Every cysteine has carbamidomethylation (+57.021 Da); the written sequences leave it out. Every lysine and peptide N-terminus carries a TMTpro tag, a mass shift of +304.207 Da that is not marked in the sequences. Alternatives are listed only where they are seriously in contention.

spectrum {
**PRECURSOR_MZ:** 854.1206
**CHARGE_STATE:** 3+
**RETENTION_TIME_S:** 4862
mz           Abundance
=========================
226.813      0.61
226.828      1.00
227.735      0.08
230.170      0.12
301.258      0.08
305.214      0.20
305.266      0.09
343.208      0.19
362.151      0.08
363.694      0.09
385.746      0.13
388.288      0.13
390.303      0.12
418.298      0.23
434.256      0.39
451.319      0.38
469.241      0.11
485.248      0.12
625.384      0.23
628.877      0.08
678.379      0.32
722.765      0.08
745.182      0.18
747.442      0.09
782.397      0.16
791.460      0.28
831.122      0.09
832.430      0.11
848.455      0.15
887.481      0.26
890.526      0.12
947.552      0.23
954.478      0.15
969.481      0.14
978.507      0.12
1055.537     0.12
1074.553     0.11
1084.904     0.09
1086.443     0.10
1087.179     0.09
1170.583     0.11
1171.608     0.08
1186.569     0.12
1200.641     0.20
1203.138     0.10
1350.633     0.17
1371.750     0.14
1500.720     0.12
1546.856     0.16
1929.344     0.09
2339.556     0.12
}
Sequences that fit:
#1 EPFLVGINTNTTHDNLFPAR - 99%
Mods: only the fixed ones
Elemental formula: C109[13C]7H179N29[15N]2O34
Theoretical neutral mass: 2559.3406 Da
Precursor mass error: -0.3 ppm
Intensity explained: 28%
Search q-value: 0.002
Neutral mass: 2559.340 Da
Order not fixed by the main ion series: P2-F3, N8-T12, D14-F17, P18-R20
Peak annotations: 343.208 [y3], 832.430 [y7], 969.481 [y8], 485.248 [y8^2+], 1500.720 [y13], 434.256 [b1], 678.379 [b3], 791.460 [b4], 890.526 [b5], 947.552 [b6], 1055.537 [y19-NH3^2+], 1371.750 [b10-H2O], 305.214 [tag ion]
Looks chimeric with: ENAYTATMYHWFDSSK (3+), giving 451.319 [y1], 625.384 [y3], 782.397 [b4], 887.481 [y5], 954.478 [b6], 1186.569 [b8]

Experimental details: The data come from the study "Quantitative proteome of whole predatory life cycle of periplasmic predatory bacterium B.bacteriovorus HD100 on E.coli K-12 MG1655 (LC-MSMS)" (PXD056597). Biological source: Bdellovibrio bacteriovorus HD100. Experimental condition: strain: HD100 and K-12 MG1655; material: cell pellet; genotype: wild type; medium: Ca/HEPES buffer. Proteolysis was carried out with trypsin. Spectra from Orbitrap Fusion Lumos.